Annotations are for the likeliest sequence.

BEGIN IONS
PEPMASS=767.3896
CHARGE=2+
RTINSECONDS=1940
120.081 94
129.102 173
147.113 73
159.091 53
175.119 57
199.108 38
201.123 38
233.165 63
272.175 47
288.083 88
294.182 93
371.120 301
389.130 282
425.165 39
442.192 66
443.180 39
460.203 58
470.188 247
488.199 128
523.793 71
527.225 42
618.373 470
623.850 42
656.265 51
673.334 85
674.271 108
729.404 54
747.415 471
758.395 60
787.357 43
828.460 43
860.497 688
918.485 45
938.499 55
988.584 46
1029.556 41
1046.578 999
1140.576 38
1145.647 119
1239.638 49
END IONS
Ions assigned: 147.113: y1; 618.373: y5; 747.415: y6; 860.497: y7; 1046.578: y8; 523.793: y8²⁺; 1145.647: y9; 623.850: y10²⁺; 288.083: b3; 389.130: b4; 488.199: b5; 674.271: b6; 787.357: b7; 129.102: y1-H2O; 201.123: y2-NH3; 729.404: y6-H2O; 1029.556: y8-NH3; 371.120: b4-H2O; 470.188: b5-H2O; 656.265: b6-H2O; 460.203: a5; 120.081: Imm-F; 159.091: Imm-W
Putative peptide: DGDTVWIEPFRAK (99%)
PTMs: none; Chemical formula: C70H104N18O21; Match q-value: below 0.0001; Source protein: 4Fe-4S ferredoxin iron-sulfur binding domain protein (Amuc_0984, B2UQS8); Protein positions: 97-109

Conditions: Organism(s): Akkermansia muciniphila ATCC BAA-835. Conditions of this sample: strain: MucT (ATCC BAA-835); material: cells; medium: basal medium; treatment: vehicle control; time: 21 h. Proteins were digested with trypsin. Spectra from Orbitrap Exploris 480, fragmentation method HCD.